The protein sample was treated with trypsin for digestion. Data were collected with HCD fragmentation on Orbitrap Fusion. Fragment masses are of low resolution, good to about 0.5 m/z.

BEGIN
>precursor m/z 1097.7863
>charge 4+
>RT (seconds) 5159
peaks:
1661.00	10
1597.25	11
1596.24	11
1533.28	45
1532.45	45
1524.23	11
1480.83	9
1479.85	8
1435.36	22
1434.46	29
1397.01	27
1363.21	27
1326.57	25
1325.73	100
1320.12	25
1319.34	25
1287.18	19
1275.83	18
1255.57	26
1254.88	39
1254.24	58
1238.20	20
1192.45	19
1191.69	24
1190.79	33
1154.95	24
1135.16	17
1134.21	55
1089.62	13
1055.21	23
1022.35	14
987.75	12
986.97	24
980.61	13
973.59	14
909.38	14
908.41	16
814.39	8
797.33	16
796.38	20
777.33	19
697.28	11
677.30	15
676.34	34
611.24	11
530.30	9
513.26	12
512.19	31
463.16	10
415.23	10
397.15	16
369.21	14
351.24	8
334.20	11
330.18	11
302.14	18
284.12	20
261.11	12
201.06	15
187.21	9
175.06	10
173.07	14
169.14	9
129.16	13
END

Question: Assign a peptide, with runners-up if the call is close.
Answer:
1. EATIDVNALAAKQPVTEQEIASYYEQNKNNFMTPEQFR (99%)

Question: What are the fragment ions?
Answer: a2 = 173.07, y1 = 175.06, b2 = 201.06, b3-H2O = 284.12, b3 = 302.14, b4-H2O = 397.15, b4 = 415.23, b5-H2O = 512.19, b5-H2O M+1 = 513.26, b5 = 530.30, b6-H2O = 611.24, y5 = 676.34, y5 M+1 = 677.30, y6 = 777.33, b8-H2O = 796.38, b8 = 814.39, y7 = 908.41, y15^2+ = 973.59, b10-H2O = 980.61, y16^2+ or y8 = 1055.21, y18^2+ = 1134.21, y19^2+ = 1190.79, y32^3+ = 1254.24, y20^2+ = 1254.88, y33^3+ = 1287.18, y21^2+ = 1319.34, b13 = 1325.73, b13 M+1 = 1326.57, y35^3+ = 1363.21, y36^3+ = 1397.01, y23^2+ = 1434.46, y25^2+ = 1532.45, y26^2+ = 1596.24

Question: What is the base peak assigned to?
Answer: Ion: b13. m/z: 1325.73. Corresponds to the first 13 residues (EATIDVNALAAKQ), charge 1+.

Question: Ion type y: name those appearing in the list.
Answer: y1, y5, y6, y7, y15, y18, y19, y20, y21, y23, y25, y26, y32, y33, y35 and y36.